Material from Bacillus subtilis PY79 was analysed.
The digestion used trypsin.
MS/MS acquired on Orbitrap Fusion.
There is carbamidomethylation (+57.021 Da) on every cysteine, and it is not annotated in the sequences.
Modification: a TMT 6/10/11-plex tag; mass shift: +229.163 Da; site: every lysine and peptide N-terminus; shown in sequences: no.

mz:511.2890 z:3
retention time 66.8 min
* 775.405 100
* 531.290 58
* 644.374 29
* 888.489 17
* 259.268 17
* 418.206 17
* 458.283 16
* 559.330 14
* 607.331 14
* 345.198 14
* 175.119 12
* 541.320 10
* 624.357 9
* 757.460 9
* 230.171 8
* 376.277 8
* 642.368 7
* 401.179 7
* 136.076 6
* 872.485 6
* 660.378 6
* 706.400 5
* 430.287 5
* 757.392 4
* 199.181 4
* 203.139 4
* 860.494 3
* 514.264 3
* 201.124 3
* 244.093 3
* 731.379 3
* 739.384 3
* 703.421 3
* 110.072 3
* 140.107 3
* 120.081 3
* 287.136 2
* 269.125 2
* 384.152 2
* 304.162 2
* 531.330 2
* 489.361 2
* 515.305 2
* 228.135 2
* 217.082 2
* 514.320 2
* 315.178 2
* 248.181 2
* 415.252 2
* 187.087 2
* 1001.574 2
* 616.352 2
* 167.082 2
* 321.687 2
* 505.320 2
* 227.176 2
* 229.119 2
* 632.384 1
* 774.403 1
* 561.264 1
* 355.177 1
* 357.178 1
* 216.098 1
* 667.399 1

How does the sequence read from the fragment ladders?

Given a precursor m/z of 511.2890 and a charge of 3+, the neutral mass equals 1530.845 Da.

Reading from the C-terminal end, the y series starts at water plus a proton (19.018):
y1 175.119: +156.101 = R
y2 304.162: +129.043 = E
y3 418.206: +114.044 = N
y4 531.290: +113.084 = L/I
y5 644.374: +113.084 = L/I
y6 757.460: +113.086 = L/I
y7 872.485: +115.025 = D
MH+ exceeds the last y ion by 659.37, corresponding to a gap, not read here

b-ion series, N-terminus onward, starting at 1.007 (a proton):
b1 345.198: +344.191 = D with the terminal +229.16
b2 458.283: +113.085 = L/I
b3 559.330: +101.047 = T
b4 660.378: +101.048 = T
b5 775.405: +115.027 = D
b6 888.489: +113.084 = L/I
b7 1001.574: +113.085 = L/I

matched_peptide = DLTTDLIINER; calculated_mass = 1530.846 Da. The mass differences alone cannot distinguish L from I.

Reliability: confident
Marked peaks:
- y1, 175.119
- internal LI-CO, 199.181
- internal DL-CO, 201.124
- internal NE-CO, 216.098
- internal TD, 217.082
- internal LI, 227.176
- internal IN, 228.135
- internal DL, 229.119
- whole tag, 230.171
- internal NE, 244.093
- y2-NH3, 287.136
- y2, 304.162
- b1, 345.198
- internal INE, 357.178
- y3-NH3, 401.179
- y3, 418.206
- a2, 430.287
- b2, 458.283
- y4-NH3, 514.264
- y4, 531.290
- a3, 531.330
- b3-H2O, 541.320
- b3, 559.330
- a4, 632.384
- b4-H2O, 642.368
- y5, 644.374
- b4, 660.378
- b5-H2O, 757.392
- y6, 757.460
- b5, 775.405
- a6, 860.494
- y7, 872.485
- b6, 888.489
- b7, 1001.574